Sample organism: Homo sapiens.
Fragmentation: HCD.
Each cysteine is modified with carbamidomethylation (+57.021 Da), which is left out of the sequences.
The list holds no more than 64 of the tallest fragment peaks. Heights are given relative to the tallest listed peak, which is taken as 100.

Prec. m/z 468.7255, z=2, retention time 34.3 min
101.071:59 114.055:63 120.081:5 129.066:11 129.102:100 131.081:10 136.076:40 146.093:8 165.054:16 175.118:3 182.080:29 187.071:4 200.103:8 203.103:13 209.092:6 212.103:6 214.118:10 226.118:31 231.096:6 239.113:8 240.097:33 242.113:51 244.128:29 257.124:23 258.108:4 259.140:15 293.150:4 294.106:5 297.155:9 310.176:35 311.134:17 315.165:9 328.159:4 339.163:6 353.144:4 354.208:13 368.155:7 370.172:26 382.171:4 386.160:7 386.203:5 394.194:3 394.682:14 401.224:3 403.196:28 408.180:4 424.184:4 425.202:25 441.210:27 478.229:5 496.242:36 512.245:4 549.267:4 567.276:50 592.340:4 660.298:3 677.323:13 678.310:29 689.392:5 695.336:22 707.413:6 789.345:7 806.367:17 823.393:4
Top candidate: [+42.0106]-AQQAADKY
Probability: 0.99
Other contenders: n/a
PTMs: acetylation on the N-terminus; Formula: C40H61N11O15; Calculated monoisotopic mass: 935.4349 Da; Share of listed intensity explained: 65%; Source protein: Myosin-9 (MYH9, P35579); Species: Homo sapiens; Order not fixed by the main ion series: none
Peak identities: Q immonium 101.071, b_1 114.055, Y immonium 136.076, y_1 182.080, int AD 187.071, int QA 200.103, a_2 214.118, b_2 242.113, int DK 244.128, int QQ 257.124, int AAD 258.108, y_2-NH3 293.150, y_2 310.176, int ADK 315.165, int QQA 328.159, y_6-H2O^2+ 339.163, b_3-NH3 353.144, b_3 370.172, int AADK 386.203, y_7-H2O^2+ 403.196, y_3-NH3 408.180, b_4-NH3 424.184, y_3 425.202, b_4 441.210, y_4-H2O 478.229, y_4 496.242, b_5 512.245, y_5-H2O 549.267, y_5 567.276, y_6-H2O 677.323, y_6-NH3 678.310, y_6 695.336, y_7-NH3 806.367, y_7 823.393